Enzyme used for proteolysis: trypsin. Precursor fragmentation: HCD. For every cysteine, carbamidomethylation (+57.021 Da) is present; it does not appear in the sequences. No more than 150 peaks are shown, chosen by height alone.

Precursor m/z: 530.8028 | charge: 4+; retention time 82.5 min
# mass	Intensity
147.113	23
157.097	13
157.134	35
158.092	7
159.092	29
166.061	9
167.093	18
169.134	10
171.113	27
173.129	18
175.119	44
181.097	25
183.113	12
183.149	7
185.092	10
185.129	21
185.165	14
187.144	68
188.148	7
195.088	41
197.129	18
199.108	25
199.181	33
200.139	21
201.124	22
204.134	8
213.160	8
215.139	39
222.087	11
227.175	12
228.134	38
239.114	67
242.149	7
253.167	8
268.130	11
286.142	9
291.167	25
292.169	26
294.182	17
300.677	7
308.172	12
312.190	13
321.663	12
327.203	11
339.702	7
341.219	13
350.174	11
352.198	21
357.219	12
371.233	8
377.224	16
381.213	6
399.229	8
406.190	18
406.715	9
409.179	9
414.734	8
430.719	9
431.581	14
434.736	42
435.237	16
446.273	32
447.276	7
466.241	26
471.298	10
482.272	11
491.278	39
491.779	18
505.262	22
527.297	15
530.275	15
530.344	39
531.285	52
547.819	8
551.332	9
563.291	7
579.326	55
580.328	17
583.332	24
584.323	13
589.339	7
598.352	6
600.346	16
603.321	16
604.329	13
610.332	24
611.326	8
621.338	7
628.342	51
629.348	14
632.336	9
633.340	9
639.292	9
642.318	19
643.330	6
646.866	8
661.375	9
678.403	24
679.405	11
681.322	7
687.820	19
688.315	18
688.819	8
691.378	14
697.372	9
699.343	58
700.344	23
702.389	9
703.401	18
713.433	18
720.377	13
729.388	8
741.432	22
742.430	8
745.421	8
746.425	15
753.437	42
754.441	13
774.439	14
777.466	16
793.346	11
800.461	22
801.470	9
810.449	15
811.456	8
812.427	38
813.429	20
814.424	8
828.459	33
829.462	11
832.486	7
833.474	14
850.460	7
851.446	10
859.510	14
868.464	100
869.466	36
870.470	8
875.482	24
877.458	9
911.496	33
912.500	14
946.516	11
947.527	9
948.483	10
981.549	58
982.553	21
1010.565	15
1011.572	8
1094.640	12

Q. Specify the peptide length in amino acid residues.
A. Number of residues: 19.

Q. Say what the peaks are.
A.
158.092 y1-NH3
175.119 y1
253.167 b2-NH3
268.130 SPT-H2O internal
286.142 SPT internal
292.169 y5++
294.182 PTI-H2O internal
308.172 GLH internal
312.190 PTI internal
377.224 y7++
414.734 b7++
431.581 y12+++
434.736 y8++
435.237 y8++ isotope
446.273 y4
447.276 y4 isotope
482.272 y9-H2O++
491.278 y9++
491.779 y9++ isotope
527.297 b4
547.819 y10++
583.332 y5
589.339 y11-H2O++
600.346 a5
610.332 b5-H2O
628.342 b5
629.348 b5 isotope
646.866 y12++
678.403 y6-H2O
679.405 y6-H2O isotope
713.433 a6
741.432 b6
742.430 b6 isotope
753.437 y7
754.441 y7 isotope
800.461 a7
801.470 a7 isotope
810.449 b7-H2O
811.456 b7-H2O isotope
828.459 b7
829.462 b7 isotope
850.460 y8-H2O
868.464 y8
869.466 y8 isotope
870.470 y8 2nd isotope
981.549 y9
982.553 y9 isotope
1094.640 y10

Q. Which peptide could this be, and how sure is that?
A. LREQTLSPTIIN(deam)GLHSIAR (99%)

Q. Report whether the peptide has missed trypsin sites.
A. 1, on the C-terminal side of R2.